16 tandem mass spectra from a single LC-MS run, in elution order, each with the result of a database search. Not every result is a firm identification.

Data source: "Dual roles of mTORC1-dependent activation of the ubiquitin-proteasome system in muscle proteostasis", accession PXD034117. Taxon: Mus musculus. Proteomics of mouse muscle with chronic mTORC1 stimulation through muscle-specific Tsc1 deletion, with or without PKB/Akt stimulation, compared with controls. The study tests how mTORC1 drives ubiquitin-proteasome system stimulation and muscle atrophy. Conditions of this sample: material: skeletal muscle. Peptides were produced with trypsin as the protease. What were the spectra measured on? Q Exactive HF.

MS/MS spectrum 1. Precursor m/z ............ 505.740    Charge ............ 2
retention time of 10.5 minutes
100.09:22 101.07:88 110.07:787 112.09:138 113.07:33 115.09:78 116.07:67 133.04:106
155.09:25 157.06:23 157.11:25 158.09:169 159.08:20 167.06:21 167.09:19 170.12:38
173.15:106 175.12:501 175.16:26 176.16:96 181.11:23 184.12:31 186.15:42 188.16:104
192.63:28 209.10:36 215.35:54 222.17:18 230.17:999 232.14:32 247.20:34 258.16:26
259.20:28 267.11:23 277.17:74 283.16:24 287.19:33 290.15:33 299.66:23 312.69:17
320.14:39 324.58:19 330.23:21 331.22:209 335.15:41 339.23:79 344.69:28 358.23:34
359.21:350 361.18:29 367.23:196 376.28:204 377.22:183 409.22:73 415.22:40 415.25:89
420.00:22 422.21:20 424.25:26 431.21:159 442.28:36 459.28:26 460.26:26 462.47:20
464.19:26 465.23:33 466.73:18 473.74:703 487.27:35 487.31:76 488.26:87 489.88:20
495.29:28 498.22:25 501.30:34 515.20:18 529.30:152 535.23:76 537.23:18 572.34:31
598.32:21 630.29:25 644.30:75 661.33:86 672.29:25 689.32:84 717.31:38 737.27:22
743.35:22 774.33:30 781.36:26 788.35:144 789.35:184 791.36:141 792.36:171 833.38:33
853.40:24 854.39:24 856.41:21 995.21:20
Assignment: unknown

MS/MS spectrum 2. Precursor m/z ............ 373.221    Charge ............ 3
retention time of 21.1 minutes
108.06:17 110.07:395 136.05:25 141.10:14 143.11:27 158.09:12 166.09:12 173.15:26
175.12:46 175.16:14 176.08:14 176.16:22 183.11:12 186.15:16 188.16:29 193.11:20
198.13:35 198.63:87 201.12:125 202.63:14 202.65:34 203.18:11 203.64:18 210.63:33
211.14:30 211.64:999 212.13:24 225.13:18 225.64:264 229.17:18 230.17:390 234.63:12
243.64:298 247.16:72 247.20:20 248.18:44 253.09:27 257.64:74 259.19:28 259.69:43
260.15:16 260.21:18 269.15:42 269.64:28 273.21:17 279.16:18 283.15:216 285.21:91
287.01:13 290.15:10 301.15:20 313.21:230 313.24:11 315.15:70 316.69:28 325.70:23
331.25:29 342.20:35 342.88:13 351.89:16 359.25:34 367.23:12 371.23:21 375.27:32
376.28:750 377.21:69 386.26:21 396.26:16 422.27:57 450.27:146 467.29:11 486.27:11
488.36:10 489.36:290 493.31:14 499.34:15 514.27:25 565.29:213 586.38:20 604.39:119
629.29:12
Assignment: unknown

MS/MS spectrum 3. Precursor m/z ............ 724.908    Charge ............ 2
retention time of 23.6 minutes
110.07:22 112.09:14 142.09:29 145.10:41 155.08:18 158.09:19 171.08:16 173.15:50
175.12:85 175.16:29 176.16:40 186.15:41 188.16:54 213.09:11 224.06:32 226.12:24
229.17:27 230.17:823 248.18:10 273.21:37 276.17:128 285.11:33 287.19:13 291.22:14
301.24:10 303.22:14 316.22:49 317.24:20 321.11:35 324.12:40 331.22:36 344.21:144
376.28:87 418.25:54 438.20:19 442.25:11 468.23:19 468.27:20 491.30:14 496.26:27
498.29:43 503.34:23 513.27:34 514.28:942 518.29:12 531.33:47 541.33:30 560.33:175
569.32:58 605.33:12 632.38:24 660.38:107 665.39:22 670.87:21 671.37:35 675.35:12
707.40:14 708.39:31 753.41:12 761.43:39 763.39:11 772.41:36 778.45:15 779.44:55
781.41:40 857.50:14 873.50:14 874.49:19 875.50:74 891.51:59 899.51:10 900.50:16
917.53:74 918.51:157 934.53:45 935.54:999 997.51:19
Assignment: none found

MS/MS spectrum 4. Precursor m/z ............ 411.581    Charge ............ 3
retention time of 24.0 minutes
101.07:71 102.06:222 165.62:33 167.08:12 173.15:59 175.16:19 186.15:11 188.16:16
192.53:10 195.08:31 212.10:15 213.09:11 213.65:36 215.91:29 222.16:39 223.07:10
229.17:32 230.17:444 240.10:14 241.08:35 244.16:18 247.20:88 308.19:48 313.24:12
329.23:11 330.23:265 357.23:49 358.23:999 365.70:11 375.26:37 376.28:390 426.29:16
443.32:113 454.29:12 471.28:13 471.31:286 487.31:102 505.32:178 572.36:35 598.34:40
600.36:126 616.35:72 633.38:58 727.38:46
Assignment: unassigned

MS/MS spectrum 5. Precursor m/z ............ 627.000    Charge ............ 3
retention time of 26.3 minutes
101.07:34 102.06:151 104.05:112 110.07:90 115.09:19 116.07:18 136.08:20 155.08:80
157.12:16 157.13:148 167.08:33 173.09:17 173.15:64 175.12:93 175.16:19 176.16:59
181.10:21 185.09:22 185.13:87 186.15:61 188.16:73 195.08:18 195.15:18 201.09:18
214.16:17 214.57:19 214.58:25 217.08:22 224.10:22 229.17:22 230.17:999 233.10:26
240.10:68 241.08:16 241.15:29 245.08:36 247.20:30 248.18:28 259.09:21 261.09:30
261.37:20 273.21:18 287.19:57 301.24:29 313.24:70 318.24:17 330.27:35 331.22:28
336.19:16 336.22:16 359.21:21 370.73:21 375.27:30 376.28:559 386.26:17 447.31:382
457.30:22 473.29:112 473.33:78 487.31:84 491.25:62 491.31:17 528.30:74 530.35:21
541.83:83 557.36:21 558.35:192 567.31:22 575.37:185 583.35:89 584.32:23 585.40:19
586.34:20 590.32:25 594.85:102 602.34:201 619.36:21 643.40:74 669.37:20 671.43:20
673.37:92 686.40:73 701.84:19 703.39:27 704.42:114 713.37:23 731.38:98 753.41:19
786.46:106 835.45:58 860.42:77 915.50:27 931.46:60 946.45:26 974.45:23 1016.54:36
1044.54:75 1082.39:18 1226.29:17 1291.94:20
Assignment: none found

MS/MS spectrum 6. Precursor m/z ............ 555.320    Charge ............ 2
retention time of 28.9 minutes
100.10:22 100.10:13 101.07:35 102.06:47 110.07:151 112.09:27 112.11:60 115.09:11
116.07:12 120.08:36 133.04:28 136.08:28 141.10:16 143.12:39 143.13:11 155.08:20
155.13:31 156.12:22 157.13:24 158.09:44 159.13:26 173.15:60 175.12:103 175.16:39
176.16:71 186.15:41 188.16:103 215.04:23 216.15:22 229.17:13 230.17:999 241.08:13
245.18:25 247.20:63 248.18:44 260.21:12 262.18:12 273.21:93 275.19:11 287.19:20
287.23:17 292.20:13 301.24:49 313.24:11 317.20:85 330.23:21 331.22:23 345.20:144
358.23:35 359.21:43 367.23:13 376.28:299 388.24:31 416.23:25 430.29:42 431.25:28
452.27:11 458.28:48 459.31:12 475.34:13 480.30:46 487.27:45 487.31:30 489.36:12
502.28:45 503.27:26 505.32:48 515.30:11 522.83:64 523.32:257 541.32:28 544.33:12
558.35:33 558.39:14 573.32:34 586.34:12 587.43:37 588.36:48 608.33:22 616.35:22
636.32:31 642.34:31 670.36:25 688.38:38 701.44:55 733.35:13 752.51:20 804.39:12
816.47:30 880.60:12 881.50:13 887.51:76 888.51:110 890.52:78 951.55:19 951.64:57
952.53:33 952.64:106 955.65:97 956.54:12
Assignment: no peptide assigned

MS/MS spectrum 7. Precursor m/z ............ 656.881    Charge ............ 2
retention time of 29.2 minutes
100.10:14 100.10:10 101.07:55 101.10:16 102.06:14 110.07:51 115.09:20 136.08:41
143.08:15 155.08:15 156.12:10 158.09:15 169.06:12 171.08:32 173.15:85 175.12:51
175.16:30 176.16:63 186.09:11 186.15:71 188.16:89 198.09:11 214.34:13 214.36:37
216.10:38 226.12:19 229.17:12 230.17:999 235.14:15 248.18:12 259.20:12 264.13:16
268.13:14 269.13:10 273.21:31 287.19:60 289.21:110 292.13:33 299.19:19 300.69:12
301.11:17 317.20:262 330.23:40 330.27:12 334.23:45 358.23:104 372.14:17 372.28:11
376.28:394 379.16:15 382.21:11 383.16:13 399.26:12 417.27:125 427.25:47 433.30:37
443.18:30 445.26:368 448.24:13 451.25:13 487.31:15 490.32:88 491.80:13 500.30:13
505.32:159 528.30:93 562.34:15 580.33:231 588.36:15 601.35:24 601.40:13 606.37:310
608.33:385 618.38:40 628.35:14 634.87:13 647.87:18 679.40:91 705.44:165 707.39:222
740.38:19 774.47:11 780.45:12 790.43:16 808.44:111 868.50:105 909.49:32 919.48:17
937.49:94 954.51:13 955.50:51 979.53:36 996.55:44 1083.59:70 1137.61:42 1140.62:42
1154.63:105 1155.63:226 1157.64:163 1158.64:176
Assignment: unassigned

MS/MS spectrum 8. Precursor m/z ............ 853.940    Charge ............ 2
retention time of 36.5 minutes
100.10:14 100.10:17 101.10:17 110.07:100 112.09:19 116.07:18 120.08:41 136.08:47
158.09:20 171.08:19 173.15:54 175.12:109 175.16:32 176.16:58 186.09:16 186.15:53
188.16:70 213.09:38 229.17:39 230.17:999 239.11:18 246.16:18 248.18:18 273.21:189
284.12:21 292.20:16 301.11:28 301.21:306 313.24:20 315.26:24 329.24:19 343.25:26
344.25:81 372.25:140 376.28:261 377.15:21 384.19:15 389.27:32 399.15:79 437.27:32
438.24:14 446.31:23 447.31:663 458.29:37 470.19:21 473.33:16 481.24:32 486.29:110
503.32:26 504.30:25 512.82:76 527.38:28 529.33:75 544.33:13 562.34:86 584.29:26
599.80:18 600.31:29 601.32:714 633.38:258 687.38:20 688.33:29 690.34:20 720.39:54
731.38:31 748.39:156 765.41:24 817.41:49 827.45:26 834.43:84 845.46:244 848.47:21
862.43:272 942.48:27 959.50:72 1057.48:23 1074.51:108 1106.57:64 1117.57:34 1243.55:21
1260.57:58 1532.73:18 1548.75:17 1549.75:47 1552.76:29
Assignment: not identified

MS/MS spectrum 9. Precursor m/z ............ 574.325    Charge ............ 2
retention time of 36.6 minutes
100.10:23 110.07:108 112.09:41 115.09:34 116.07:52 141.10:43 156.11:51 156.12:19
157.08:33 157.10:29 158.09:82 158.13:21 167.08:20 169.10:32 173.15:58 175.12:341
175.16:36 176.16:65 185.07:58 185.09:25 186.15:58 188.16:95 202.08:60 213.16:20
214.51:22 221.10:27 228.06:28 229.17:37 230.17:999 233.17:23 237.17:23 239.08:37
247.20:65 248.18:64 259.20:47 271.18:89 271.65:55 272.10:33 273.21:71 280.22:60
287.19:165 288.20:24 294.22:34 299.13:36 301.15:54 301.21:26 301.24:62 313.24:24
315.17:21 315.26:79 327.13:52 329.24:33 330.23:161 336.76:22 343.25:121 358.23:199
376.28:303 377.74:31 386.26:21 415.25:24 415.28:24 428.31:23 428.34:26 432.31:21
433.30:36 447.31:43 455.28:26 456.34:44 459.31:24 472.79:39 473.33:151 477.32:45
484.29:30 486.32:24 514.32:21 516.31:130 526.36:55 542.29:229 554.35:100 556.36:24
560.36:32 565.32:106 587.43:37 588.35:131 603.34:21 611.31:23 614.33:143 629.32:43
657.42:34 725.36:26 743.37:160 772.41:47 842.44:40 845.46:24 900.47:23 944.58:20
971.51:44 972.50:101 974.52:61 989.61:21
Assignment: unidentified

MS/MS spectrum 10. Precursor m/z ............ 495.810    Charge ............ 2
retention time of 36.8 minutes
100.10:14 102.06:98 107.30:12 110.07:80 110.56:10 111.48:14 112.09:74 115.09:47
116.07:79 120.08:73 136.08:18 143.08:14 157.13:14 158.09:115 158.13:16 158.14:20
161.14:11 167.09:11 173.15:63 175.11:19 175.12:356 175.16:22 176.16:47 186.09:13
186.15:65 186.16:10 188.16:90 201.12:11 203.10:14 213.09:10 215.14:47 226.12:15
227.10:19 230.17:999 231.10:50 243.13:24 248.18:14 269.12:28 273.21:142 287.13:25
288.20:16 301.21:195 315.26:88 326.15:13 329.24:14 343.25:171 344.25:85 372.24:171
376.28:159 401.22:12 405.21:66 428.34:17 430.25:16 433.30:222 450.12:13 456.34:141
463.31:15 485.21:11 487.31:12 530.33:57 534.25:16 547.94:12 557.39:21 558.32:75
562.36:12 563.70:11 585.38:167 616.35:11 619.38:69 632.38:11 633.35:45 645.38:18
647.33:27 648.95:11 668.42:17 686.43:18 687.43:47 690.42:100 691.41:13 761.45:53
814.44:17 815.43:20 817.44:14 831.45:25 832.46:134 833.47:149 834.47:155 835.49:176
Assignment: none found

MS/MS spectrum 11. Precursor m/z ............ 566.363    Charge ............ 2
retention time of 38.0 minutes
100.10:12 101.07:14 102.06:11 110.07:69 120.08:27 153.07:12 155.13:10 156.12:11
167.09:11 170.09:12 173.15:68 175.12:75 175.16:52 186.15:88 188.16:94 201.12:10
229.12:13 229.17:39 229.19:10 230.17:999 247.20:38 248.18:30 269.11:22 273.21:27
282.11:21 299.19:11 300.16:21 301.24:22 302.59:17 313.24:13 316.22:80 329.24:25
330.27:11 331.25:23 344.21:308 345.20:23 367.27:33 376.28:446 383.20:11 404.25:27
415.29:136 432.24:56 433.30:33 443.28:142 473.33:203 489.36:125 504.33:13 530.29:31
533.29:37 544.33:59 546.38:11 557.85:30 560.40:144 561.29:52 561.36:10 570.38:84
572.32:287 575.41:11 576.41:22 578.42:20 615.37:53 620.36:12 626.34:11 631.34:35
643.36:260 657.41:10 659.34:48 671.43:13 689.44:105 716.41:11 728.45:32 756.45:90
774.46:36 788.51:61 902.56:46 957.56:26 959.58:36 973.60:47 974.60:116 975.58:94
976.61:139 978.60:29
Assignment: no confident match

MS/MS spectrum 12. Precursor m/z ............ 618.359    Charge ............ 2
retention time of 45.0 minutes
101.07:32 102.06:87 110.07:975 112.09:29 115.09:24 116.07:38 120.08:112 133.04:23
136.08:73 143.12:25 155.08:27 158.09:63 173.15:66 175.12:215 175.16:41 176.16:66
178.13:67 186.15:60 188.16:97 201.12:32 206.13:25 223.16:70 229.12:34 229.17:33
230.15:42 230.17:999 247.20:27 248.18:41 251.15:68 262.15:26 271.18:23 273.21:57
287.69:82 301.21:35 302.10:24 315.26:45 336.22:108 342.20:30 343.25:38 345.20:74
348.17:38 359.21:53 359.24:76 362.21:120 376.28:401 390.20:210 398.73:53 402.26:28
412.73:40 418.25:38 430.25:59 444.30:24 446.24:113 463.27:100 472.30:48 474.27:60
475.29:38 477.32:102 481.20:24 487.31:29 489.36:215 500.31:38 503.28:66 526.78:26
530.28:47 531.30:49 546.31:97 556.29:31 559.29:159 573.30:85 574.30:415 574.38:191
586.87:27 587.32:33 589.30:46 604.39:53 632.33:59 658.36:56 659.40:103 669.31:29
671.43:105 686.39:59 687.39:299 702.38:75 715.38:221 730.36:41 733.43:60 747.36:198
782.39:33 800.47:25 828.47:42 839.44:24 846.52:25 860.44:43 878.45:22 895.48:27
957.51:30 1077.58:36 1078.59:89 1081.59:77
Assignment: unassigned

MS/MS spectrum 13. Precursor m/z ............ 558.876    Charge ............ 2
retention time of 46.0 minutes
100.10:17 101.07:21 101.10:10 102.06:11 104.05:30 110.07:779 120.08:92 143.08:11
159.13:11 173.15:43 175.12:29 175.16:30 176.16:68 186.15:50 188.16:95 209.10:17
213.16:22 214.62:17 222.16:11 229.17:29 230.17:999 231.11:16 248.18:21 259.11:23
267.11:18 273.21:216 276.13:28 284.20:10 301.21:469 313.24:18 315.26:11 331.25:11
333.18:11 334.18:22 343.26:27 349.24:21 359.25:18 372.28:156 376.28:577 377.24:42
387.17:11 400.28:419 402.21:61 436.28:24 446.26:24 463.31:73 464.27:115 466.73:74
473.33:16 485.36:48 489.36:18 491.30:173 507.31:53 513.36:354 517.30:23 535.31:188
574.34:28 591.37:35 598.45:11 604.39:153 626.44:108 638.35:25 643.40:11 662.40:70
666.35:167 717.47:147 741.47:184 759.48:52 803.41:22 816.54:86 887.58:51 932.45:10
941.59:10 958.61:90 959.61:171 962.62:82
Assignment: no reliable match

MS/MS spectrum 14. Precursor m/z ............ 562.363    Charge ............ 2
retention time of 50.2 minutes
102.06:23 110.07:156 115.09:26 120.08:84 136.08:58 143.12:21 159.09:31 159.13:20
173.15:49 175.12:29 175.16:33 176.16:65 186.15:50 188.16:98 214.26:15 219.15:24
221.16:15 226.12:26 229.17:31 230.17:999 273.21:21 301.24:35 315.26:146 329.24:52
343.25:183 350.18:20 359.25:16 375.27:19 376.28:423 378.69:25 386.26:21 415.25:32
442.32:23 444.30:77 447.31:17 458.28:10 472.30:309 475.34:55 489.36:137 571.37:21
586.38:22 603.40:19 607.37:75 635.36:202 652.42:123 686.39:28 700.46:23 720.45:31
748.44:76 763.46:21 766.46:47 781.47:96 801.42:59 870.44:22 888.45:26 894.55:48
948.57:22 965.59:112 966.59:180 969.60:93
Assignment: unidentified

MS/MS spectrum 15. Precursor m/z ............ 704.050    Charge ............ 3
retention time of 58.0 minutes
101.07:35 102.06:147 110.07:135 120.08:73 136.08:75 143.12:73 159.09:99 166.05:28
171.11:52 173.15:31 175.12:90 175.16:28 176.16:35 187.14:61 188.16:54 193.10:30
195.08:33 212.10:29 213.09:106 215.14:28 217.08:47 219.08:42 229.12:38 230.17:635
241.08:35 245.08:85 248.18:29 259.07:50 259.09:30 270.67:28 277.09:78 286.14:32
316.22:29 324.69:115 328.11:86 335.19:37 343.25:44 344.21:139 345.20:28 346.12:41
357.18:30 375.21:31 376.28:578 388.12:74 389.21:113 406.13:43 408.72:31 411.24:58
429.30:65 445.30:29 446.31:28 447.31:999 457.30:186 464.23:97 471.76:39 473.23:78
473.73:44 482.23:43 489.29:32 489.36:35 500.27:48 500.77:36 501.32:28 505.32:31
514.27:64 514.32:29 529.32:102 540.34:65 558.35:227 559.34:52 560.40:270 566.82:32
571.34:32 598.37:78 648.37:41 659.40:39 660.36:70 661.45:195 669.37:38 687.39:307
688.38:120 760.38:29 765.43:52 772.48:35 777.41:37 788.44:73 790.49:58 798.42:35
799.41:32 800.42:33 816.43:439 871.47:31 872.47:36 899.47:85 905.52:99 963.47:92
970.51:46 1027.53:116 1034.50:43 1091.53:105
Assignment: no confident match
A peptide near this m/z would explain some peaks: (+229.16)-NLTEEM(+15.99)AGLDETIAK(+229.16) [z=3] - y1 376.28, y2 447.31, b2 457.30, b3 558.35, y3 560.40, y4 661.45, b4 687.39, y5 790.49, b5 816.43, y6 905.52, b6 963.47, b7 1034.50, b8 1091.53

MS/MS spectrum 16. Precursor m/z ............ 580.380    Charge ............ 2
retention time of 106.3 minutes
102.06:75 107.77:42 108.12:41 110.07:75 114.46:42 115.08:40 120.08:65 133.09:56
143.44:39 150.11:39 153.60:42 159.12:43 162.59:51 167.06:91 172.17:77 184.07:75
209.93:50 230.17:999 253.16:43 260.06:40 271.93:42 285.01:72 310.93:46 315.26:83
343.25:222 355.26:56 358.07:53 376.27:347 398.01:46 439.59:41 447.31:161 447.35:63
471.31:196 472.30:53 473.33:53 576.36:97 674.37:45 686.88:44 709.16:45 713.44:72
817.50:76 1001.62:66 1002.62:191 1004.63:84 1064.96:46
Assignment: no reliable match